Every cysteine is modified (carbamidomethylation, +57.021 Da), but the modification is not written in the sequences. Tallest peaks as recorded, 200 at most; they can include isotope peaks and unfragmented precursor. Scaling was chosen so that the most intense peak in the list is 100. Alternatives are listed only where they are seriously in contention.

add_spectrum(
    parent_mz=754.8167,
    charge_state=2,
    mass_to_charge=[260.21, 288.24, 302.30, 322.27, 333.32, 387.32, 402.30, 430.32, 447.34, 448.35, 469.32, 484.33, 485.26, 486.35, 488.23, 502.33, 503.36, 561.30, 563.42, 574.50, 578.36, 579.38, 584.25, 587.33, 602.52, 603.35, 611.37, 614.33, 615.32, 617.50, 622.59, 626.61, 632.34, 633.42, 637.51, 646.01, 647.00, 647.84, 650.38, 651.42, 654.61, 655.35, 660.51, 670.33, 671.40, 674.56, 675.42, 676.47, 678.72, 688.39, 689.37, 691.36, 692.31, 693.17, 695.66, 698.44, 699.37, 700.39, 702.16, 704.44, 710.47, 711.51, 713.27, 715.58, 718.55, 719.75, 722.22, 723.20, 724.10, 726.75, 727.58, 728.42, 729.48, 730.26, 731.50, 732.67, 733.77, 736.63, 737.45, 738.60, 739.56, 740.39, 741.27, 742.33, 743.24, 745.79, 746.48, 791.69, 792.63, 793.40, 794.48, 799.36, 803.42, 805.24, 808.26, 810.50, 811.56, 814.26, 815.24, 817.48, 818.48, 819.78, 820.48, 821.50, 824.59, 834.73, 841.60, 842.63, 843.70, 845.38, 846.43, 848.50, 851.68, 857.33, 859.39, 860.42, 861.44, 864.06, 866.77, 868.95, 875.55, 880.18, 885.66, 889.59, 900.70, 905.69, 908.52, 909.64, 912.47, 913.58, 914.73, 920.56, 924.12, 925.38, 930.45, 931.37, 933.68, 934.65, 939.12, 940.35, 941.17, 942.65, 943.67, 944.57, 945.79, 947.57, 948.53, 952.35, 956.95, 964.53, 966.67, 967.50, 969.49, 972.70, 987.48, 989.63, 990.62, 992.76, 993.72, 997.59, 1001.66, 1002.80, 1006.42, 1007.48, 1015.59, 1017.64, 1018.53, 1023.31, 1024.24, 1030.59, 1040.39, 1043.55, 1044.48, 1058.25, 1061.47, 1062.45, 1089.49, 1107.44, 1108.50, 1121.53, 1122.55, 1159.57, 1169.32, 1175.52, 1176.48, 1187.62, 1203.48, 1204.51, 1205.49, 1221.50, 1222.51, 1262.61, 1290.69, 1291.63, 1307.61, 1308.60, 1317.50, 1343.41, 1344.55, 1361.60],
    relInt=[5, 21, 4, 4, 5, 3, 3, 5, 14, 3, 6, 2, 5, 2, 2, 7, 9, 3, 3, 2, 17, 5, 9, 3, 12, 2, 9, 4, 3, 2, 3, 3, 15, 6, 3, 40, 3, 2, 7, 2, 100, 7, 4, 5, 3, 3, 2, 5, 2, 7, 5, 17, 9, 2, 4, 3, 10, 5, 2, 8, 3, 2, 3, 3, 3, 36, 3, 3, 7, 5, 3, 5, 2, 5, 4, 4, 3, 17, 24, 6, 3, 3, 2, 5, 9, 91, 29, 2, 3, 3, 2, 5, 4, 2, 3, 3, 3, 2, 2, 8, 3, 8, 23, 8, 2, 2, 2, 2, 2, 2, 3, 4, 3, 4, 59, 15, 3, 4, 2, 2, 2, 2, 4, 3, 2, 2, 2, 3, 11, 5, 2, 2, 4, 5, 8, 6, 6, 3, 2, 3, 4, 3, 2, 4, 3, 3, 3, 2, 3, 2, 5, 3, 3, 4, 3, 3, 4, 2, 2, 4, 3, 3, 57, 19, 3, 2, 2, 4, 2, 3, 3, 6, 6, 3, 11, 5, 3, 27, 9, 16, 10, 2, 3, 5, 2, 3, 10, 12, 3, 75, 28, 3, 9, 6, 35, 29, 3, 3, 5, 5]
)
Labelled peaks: 322.27 (y2); 469.32 (y3); 584.25 (y4); 699.37 (y5); 859.39 (y6); 1006.42 (y7); 1107.44 (y8); 1221.50 (y9); 611.37 (y9++); 704.44 (y10++); 288.24 (b2); 503.36 (b4); 650.38 (b5); 925.38 (b7); 1040.39 (b8); 1089.49 (y8-H2O); 1203.48 (y9-H2O); 1204.51 (y9-NH3); 485.26 (b4-H2O); 632.34 (b5-H2O); 1023.31 (b8-NH3); 1317.50 (b10-NH3); 745.79 (p-H2O++); 633.42 (b5-H2O 13C); 651.42 (b5 13C); 700.39 (y5 13C); 860.42 (y6 13C); 1007.48 (y7 13C); 1024.24 (b8-NH3 13C); 1108.50 (y8 13C); 1205.49 (y9-NH3 13C); 1222.51 (y9 13C)
Best hit: TWNTFCDDFFR (firm, 99%)
Modified residues: only the fixed ones
Formula: C69H89N17O20S
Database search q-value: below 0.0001

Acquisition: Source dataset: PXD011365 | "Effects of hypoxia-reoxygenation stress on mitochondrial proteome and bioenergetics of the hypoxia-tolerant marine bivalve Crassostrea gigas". The sample under study is from Magallana gigas. The digesting enzyme was trypsin. Fragment tolerance: 0.5 m/z.